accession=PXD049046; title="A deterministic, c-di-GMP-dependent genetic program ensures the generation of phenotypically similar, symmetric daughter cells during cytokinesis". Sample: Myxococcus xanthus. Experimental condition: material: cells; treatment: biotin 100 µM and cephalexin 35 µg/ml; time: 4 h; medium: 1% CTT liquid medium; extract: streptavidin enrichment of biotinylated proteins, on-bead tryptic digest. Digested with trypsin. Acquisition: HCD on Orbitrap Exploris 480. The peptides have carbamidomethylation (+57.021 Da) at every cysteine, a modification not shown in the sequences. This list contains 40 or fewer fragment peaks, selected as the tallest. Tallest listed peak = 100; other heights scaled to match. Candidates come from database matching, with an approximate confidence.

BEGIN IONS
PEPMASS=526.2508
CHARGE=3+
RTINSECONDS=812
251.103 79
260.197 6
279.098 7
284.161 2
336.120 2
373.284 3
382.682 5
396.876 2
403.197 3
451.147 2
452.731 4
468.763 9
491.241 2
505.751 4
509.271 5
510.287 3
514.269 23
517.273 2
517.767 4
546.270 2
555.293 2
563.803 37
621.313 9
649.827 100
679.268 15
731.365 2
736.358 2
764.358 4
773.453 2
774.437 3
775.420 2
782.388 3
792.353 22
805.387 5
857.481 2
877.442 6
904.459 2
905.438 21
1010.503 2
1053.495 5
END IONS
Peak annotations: 546.27 y5, 514.27 y9²⁺, 563.80 y10²⁺, 621.31 y11²⁺, 649.83 y12²⁺, 731.37 y13²⁺, 279.10 b2, 336.12 b3, 451.15 b4, 1010.50 y9-NH3, 505.75 y9-NH3²⁺, 555.29 y10-NH3²⁺, 251.10 a2
Top candidate: DYGDVPRVEGNEAR (probable)
Chemical formula: C65H101N21O25
Monoisotopic mass: 1575.7277 Da
Error: +1.8 ppm
Explained intensity: 65%
Bond coverage: 6 of 13
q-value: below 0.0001
Neutral mass: 1575.731 Da
Residues whose order the peaks leave open: P6-E9, G10-R14
Probably mixed in: DYERDIIK (2+, m/z 526.27): 260.20 y2, 373.28 y3, 679.27 b5, 773.45 y6, 792.35 b6, 905.44 b7